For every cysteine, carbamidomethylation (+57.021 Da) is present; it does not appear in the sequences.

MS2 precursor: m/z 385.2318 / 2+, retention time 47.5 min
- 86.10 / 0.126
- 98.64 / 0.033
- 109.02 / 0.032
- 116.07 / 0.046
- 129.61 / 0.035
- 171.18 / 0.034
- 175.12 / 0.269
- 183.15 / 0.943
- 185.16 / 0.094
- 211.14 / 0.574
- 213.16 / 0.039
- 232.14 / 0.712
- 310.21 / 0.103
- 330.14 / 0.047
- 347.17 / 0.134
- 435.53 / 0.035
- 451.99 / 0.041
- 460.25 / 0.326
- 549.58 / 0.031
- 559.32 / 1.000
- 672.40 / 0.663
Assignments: 175.12 [y1 +R], 232.14 [y2 +G], 347.17 [y3 +D], 460.25 [y4 +I], 559.32 [y5 +V], 672.40 [y6 +I], 211.14 [b2 +PI], 310.21 [b3 +V], 330.14 [y3-17], 183.15 [a2], 185.16 [int. IV-28], 213.16 [int. IV], 86.10 [Imm-L/I]
Matches:
- PIVIDGR [about even]
- PLVLDGR [about even]
Precursor neutral mass: 768.449 Da

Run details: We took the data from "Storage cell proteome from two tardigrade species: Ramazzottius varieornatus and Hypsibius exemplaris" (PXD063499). The study covers Ramazzottius varieornatus and Hypsibius exemplaris. The peptides come from proteins digested with trypsin. MS/MS on Orbitrap Exploris 480, fragmentation by HCD.